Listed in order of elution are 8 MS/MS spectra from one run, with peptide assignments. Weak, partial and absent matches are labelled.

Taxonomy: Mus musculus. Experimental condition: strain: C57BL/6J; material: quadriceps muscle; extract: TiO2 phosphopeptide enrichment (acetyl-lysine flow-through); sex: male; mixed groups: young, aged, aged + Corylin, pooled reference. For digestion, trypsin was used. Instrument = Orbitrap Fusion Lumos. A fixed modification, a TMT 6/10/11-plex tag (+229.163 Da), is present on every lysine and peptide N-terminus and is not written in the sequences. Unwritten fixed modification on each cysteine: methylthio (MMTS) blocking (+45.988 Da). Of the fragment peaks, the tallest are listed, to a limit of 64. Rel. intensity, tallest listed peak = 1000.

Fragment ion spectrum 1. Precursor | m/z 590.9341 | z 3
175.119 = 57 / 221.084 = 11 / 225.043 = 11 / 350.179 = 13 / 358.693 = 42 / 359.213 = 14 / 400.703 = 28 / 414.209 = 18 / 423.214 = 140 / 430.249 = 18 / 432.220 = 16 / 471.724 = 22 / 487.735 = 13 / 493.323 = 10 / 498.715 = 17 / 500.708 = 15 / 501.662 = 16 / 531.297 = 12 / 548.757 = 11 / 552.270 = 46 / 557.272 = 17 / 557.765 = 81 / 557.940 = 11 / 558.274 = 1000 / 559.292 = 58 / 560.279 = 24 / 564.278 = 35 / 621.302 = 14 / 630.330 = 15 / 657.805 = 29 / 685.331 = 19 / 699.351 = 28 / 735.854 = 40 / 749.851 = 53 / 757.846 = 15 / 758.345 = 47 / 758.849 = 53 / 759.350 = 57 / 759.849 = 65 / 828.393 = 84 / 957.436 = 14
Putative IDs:
- EAEAS(+79.97)EERQQER, 99%
Calculated mass: 1769.7784 Da | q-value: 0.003 | Order taken from the database: Q10-E11
Assigned peaks:
558.274: prec-H3PO4^3
423.214: y6^2
828.393: b6-H3PO4
557.765: y9-H3PO4^2
559.292: b3
175.119: y1
749.851: b11-H3PO4^2
358.693: y5^2
657.805: y11-H3PO4^2
699.351: b5-H3PO4
560.279: y4
685.331: b10-H3PO4^2
414.209: y3-H2O
430.249: b2
557.272: b8-H3PO4^2
432.220: y3
630.330: b4
359.213: b1
621.302: b9-H3PO4^2
957.436: b7-H3PO4
350.179: y5-NH3^2
487.735: y7^2
531.297: a3

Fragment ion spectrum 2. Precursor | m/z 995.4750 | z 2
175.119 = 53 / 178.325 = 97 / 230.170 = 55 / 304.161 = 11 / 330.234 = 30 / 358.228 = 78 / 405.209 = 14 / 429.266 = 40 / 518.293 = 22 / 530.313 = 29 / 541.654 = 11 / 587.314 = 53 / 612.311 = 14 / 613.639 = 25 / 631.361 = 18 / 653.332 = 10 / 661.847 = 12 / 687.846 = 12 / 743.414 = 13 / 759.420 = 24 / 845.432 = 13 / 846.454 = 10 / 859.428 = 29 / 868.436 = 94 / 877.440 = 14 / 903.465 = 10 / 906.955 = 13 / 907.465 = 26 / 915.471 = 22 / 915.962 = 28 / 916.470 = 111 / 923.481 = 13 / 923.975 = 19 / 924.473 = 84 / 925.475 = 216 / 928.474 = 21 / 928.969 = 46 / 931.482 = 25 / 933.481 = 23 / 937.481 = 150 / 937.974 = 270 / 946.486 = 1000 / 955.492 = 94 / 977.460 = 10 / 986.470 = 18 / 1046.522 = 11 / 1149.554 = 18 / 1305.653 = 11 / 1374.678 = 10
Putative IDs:
- QATTQSSSQ(+0.98)RS(+79.97)LTER, 90%
Calculated mass: 1988.9367 Da | Order taken from the database: S8-Q9
Assigned peaks:
946.486: prec-H3PO4^2
358.228: b1
230.170: intact tag
587.314: y5-H3PO4
175.119: y1
429.266: b2
330.234: a1
530.313: b3
859.428: b14-H3PO4^2
759.420: b5
933.481: b7
518.293: y4
915.471: b7-H2O
986.470: prec-H2O^2
1149.554: b9
631.361: b4
405.209: y3
743.414: y6-H3PO4
687.846: b11-H3PO4^2
1046.522: y9-H3PO4
1305.653: b10
304.161: y2
1374.678: b11-H3PO4
846.454: b6
653.332: b10^2

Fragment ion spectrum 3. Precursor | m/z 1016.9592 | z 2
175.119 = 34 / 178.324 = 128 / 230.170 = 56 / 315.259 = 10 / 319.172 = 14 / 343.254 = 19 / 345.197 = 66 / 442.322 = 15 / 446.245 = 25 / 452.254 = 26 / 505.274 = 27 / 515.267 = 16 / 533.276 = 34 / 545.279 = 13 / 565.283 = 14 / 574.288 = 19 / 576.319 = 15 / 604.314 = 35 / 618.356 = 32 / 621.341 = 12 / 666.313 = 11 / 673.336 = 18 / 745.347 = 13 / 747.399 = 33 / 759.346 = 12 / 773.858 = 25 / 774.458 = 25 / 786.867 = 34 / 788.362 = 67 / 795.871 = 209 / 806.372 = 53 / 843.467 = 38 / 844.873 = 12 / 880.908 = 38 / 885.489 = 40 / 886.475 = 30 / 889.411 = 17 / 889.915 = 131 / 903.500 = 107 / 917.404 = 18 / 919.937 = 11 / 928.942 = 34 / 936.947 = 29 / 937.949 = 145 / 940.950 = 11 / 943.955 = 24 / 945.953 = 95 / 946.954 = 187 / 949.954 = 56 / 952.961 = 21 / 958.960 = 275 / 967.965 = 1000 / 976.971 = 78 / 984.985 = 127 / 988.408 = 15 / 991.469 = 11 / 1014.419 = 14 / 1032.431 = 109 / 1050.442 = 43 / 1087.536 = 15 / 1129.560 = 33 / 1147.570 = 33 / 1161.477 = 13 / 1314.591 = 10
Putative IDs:
- N(+0.98)T(+79.97)SASDEDERLSVGSR, 90%
Calculated mass: 2031.8949 Da | Order taken from the database: T2-D6, E7-D8, S12-V13, G14-S15
Assigned peaks:
967.965: prec-H3PO4^2
795.871: y15-H3PO4^2
1032.431: b8-H3PO4
903.500: y8
788.362: b6-H3PO4
345.197: b1
230.170: intact tag
885.489: y8-H2O
880.908: b15-H3PO4^2
175.119: y1
1147.570: y10
1129.560: y10-H2O
618.356: y6
886.475: y8-NH3
505.274: y5
452.254: y8^2
774.458: y7
574.288: y10^2
673.336: b5-H3PO4
917.404: b7-H3PO4
515.267: b3-H3PO4
565.283: y10-H2O^2
319.172: y3
745.347: y14-H2O^2
1161.477: b9-H3PO4
759.346: b12-H3PO4^2
666.313: y12-H2O^2

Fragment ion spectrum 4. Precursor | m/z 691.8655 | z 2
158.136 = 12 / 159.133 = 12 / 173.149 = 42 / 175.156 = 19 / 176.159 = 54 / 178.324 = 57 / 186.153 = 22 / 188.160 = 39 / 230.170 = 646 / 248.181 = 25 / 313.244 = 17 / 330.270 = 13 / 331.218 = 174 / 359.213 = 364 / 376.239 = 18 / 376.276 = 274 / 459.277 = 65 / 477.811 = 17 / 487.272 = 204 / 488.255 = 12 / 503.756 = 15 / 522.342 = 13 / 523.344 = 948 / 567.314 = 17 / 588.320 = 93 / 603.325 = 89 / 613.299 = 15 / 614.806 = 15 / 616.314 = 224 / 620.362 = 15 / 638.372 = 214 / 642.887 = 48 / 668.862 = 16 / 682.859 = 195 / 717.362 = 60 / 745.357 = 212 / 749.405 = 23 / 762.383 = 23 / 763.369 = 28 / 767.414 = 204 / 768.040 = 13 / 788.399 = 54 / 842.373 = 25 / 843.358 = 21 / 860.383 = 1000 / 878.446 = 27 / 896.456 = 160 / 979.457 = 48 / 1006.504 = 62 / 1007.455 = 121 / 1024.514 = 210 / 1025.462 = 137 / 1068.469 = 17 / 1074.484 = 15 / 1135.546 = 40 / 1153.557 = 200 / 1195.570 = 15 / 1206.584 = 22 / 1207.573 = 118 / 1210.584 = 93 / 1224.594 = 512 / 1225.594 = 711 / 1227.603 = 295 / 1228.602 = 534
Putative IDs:
- EQQ(+0.98)EDFK, 98%
Calculated mass: 1381.7131 Da | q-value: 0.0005 | Order taken from the database: none
Assigned peaks:
860.383: b5
523.344: y2
230.170: intact tag
359.213: b1
376.276: y1
616.314: b3
638.372: y3
745.357: b4
1024.514: y6
487.272: b2
767.414: y4
682.859: prec-H2O^2
331.218: a1
896.456: y5
1007.455: b6
588.320: a3
459.277: a2
1006.504: y6-H2O
717.362: a4
979.457: a6
878.446: y5-H2O
842.373: b5-H2O
749.405: y4-H2O
843.358: b5-NH3
620.362: y3-H2O
503.756: y6-H2O^2

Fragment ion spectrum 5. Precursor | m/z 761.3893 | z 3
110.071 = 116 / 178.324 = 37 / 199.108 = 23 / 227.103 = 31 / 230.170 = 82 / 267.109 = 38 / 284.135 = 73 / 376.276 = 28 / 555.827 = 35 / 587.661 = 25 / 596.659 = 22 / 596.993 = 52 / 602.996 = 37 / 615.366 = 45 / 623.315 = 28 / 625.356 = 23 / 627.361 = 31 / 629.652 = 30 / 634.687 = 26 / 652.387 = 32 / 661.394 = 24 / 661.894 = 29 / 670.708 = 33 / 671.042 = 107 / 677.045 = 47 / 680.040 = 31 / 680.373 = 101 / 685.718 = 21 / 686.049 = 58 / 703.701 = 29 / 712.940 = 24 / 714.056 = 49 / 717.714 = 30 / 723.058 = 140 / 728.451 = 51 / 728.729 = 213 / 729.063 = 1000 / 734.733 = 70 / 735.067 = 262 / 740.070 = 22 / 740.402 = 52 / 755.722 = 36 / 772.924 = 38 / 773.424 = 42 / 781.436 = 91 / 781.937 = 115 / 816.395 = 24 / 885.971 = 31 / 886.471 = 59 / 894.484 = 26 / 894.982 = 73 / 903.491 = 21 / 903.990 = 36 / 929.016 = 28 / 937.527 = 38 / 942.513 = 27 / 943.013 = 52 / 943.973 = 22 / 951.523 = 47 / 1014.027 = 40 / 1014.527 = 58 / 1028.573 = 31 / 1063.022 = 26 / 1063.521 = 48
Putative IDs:
- GLGTGLPERPRES(+79.97)PQLHE, 60%
Assigned peaks:
728.729: prec-H3PO4^3
110.071: imm. H
781.937: b13-H3PO4^2 13C
781.436: b13-H3PO4^2
230.170: intact tag
728.451: b6
615.366: b5
267.109: y2-H2O
755.722: prec-NH3^3
555.827: b9^2
623.315: y5

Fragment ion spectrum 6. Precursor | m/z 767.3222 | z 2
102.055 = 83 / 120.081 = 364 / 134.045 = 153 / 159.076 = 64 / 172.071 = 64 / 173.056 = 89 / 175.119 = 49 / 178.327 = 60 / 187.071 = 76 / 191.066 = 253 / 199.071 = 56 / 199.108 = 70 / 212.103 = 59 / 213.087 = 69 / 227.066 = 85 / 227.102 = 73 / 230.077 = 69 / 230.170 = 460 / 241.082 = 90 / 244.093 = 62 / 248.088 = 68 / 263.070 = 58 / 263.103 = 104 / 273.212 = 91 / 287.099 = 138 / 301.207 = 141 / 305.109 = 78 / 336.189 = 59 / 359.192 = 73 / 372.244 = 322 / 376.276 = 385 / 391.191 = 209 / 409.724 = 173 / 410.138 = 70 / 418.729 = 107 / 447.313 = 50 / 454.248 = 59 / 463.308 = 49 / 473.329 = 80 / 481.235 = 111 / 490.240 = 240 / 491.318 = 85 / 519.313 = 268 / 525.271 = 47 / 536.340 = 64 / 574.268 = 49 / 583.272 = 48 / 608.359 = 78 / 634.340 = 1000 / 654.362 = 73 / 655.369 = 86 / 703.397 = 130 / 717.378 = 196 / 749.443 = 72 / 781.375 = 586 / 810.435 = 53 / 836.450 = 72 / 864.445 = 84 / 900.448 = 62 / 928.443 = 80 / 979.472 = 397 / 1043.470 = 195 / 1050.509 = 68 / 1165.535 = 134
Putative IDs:
- AAFDM(+15.99)FDADGGGD, 99%
Calculated mass: 1532.6292 Da | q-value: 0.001 | Order taken from the database: A8-D9
Assigned peaks:
634.340: b4
781.375: b5
230.170: intact tag
979.472: b7-CH4SO
120.081: imm. F
372.244: b2
519.313: b3
191.066: y2
717.378: b5-CH4SO
1043.470: b7
134.045: y1
301.207: b1
287.099: y4-H2O
1165.535: b9-CH4SO
263.103: internal-FD
273.212: a1
173.056: y2-H2O
491.318: a3
864.445: b6-CH4SO
928.443: b6
305.109: y4
187.071: internal-DA
410.138: internal-FDM(+15.99)
230.077: y3-H2O
248.088: y3
1050.509: b8-CH4SO
172.071: internal-GGG
159.076: internal-DA-CO
900.448: a6
244.093: internal-ADG
263.070: internal-DM(+15.99)

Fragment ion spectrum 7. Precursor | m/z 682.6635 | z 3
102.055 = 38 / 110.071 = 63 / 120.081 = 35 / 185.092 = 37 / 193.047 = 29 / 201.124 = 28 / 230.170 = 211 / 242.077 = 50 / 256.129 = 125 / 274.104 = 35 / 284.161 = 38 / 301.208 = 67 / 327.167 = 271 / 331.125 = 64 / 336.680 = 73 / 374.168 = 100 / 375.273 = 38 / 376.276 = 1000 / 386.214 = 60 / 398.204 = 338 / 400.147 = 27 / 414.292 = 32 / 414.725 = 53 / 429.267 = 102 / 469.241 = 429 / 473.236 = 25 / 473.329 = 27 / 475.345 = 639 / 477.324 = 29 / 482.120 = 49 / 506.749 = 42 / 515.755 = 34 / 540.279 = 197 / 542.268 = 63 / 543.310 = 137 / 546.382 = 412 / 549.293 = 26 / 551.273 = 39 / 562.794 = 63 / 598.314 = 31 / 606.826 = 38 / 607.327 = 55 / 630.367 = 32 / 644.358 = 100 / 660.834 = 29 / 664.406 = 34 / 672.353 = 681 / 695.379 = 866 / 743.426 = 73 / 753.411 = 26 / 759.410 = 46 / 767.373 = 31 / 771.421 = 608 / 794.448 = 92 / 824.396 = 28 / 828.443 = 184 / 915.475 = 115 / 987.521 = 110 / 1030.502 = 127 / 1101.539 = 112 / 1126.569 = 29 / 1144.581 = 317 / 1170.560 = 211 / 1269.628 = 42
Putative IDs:
- AQNEVGSDACVCAVK as its M+2 isotope, 99%
Calculated mass: 2042.9663 Da | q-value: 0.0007 | Order taken from the database: none
Assigned peaks:
376.276: y1
695.379: y4
672.353: b4
475.345: y2
771.421: b5
546.382: y3
230.170: intact tag
828.443: b6
543.310: b3
1030.502: b8
915.475: b7
1101.539: b9
429.267: b2
644.358: a4
794.448: y5
743.426: a5
301.208: b1
331.125: internal-GSDA
102.055: imm. E
274.104: internal-SDA
753.411: b5-H2O

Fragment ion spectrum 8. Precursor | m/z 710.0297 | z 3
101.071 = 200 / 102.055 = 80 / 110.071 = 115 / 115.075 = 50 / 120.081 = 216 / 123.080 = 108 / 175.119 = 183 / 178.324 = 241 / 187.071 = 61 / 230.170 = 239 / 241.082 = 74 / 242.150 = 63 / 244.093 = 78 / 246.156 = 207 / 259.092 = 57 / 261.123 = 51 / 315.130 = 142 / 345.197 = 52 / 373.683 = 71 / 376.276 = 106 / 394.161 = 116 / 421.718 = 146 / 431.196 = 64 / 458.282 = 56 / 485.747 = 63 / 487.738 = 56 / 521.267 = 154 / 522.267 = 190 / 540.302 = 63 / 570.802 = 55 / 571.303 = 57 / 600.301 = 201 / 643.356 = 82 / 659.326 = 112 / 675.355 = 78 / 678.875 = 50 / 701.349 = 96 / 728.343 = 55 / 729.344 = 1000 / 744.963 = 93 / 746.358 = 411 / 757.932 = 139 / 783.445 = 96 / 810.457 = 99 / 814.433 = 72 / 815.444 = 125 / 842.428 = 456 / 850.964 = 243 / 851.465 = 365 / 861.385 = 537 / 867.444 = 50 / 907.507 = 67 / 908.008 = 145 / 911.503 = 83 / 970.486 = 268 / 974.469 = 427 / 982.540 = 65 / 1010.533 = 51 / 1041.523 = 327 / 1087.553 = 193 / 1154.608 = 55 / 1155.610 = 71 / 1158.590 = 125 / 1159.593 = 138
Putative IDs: no confident match